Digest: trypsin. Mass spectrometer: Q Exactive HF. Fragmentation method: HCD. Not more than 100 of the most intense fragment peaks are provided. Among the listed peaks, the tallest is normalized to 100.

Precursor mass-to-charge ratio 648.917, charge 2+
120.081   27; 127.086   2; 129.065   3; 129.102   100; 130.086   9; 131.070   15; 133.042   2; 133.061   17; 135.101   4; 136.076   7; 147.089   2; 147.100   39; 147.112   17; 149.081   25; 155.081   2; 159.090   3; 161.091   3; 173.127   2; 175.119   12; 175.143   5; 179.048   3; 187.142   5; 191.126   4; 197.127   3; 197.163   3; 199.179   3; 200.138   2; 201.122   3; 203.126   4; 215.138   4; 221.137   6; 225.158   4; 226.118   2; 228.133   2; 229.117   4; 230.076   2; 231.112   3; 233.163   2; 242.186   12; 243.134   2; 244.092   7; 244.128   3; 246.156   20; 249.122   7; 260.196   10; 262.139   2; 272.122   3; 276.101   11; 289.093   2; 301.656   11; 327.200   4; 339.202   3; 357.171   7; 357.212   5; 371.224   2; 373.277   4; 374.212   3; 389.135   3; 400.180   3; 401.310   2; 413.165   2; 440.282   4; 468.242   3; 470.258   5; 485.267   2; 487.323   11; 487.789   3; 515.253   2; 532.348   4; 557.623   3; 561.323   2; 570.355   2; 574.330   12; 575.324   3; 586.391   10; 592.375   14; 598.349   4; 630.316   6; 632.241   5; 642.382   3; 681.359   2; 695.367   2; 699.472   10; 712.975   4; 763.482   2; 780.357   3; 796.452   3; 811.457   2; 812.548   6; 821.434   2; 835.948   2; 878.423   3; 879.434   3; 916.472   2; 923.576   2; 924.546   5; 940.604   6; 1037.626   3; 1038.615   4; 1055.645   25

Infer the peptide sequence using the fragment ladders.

Given a precursor m/z of 648.917 and a charge of 2+, the neutral mass equals 1295.819 Da.

y ladder from the C-terminus, baseline water + proton = 19.018:
y1 147.112: +128.094 = K
y2 260.196: +113.084 = L/I
y3 373.277: +113.081 = L/I
y4 487.323: +114.046 = N
y5 586.391: +99.068 = V
y6 699.472: +113.081 = L/I
y7 812.548: +113.076 = L/I
y8 940.604: +128.056 = Q
y9 1055.645: +115.041 = D
Last y -> MH+ (whole peptide): 241.18 = perhaps K + L/I (order unknown)

b ions: N-terminus first, starting mass one proton (1.007):
b2 242.186: +241.179 = perhaps K + L/I (order unknown)
b3 357.212: +115.026 = D
b4 485.267: +128.055 = Q
b5 598.349: +113.082 = L/I
b? 924.546: +326.197 = an unread stretch
b? 1037.626: +113.080 = L/I
Between the last b ion and the whole peptide (MH+ - H2O): 241.19 = perhaps K + L/I (order unknown)

These steps get as far as <gap 241.179>DQLLVNLLK, leaving the gaps open. Leu and Ile weigh the same, so both are written L.

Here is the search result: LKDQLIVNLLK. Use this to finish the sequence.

The gap of 241.179 is LK, calculated 241.179.
Calculated mass 1295.818 Da; observed 1295.819 Da.

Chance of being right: 99%
Peak assignments: y1 147.11 | y2 260.20 | y3 373.28 | y4 487.32 | y5 586.39 | y6 699.47 | y7 812.55 | y8 940.60 | y9 1055.65 | y10^2 592.38 | b2 242.19 | b3 357.21 | b4 485.27 | b5 598.35 | b8 924.55 | b9 1037.63 | y1-18 129.10 | y1-17 130.09 | y8-17 923.58 | y9-17 1038.62 | b2-17 225.16 | b3-18 339.20 | b4-17 468.24 | a5 570.36 | IVN internal 327.20 | LIVN internal 440.28 | DQLI internal 470.26